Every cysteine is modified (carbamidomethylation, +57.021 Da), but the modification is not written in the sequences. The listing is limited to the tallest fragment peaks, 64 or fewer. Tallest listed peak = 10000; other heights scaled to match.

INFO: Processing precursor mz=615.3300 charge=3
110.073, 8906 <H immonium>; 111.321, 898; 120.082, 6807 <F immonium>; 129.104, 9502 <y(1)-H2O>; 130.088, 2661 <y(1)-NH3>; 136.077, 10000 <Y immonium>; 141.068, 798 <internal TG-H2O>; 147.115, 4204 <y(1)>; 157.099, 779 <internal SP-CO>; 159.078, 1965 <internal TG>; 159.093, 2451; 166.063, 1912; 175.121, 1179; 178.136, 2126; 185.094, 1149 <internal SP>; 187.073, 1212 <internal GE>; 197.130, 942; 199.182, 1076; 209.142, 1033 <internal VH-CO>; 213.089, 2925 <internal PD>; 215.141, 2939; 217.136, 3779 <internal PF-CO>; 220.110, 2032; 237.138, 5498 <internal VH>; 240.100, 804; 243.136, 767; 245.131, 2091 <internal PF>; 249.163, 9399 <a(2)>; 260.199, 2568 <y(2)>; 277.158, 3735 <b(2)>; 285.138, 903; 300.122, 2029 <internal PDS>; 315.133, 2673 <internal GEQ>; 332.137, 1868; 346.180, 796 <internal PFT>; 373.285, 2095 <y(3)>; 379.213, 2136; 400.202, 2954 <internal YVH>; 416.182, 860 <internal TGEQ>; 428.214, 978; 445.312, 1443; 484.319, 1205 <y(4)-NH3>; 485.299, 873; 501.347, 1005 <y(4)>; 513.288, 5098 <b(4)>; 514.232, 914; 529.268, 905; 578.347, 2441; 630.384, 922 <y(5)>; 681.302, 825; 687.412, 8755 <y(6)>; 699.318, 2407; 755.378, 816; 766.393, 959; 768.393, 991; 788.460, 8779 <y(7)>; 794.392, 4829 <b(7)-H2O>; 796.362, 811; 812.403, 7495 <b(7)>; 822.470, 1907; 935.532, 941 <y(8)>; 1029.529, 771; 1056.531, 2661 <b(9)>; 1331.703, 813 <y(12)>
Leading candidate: LYVHPDSPFTGEQLLK
Estimated confidence: firm
PTMs: none
Elemental formula: C86H130N20O25
Monoisotopic mass: 1842.9516 Da
Explained intensity: 77%
Backbone bonds with an ion: 11 of 15
From protein: T-box transcription factor TBX20 (TBX20, Q9UMR3)
Residues: 183-198
Order taken from the database: L1-Y2, V3-H4, P5-S7

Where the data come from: The biological source of the sample is Homo sapiens. The digesting enzyme was trypsin. Dissociation method: HCD.